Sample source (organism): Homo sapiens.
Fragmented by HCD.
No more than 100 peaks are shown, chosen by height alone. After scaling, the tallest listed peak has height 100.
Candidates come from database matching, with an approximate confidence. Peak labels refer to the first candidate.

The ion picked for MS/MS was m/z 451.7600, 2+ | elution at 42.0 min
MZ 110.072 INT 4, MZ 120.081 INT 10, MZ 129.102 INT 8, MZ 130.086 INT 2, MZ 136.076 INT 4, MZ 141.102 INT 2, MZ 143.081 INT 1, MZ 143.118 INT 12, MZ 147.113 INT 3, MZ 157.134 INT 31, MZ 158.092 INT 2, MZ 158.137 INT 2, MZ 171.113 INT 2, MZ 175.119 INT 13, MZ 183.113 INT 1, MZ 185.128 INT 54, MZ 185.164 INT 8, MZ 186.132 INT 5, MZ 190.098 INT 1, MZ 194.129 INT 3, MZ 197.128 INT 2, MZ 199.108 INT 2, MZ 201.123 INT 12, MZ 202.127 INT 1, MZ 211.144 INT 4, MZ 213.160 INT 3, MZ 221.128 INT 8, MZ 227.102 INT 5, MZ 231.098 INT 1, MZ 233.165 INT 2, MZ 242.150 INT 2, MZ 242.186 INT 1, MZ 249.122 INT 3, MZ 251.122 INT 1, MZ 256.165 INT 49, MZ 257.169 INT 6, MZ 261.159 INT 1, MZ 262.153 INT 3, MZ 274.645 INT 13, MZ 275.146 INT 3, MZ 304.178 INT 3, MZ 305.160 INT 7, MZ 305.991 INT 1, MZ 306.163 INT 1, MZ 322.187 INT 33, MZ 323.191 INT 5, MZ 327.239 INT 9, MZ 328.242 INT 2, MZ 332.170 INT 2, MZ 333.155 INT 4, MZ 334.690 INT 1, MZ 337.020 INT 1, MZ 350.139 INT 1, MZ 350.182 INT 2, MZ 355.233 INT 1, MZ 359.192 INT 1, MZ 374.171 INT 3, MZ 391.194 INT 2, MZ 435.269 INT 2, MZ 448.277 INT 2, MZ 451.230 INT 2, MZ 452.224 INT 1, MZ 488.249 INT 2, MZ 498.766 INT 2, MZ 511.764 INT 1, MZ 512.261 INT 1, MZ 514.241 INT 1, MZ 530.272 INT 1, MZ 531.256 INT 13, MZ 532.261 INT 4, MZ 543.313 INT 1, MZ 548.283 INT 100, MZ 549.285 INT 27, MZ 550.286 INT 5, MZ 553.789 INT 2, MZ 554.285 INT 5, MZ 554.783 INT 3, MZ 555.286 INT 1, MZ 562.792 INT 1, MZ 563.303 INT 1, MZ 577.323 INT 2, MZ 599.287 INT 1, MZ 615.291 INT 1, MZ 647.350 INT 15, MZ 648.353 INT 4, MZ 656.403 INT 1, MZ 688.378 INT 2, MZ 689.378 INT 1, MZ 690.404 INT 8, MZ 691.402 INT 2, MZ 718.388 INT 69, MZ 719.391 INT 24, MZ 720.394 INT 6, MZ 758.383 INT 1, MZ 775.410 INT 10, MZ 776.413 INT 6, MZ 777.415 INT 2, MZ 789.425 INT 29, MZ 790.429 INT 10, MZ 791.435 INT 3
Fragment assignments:
y1: 175.119
y2: 322.187
y4: 548.283
y4^2: 274.645
y5: 647.350
y6: 718.388
y7: 789.425
b2: 185.128
b3: 256.165
b4: 355.233
y1-NH3: 158.092
y2-H2O: 304.178
y2-NH3: 305.160
y4-H2O: 530.272
y4-NH3: 531.256
a2: 157.134
a4: 327.239
internal AA: 143.081
internal AV-CO: 143.118
internal AV: 171.113
internal VP: 197.128
internal PE-CO: 199.108
internal PE: 227.102
internal AAV: 242.150
internal PEF: 374.171
Imm-F: 120.081
a2 13C: 158.137
b2 13C: 186.132
b3 13C: 257.169
y4^2 13C: 275.146
y2-NH3 13C: 306.163
y2 13C: 323.191
a4 13C: 328.242
y4-NH3 13C: 532.261
y4 13C: 549.285
y4 13C2: 550.286
y5 13C: 648.353
y6 13C: 719.391
y6 13C2: 720.394
y7 13C: 790.429
y7 13C2: 791.435
Putative peptide: LAAVPEFR 99%
Molecular formula: C42H67N11O11
Calculated monoisotopic mass: 901.5022 Da
Precursor error: +3.6 ppm
Share of listed intensity explained: 78%
From protein: Coatomer subunit gamma-1 (COPG1, Q9Y678)
Species: Homo sapiens
Observed mass: 901.505 Da
Residues whose order the peaks leave open: P5-E6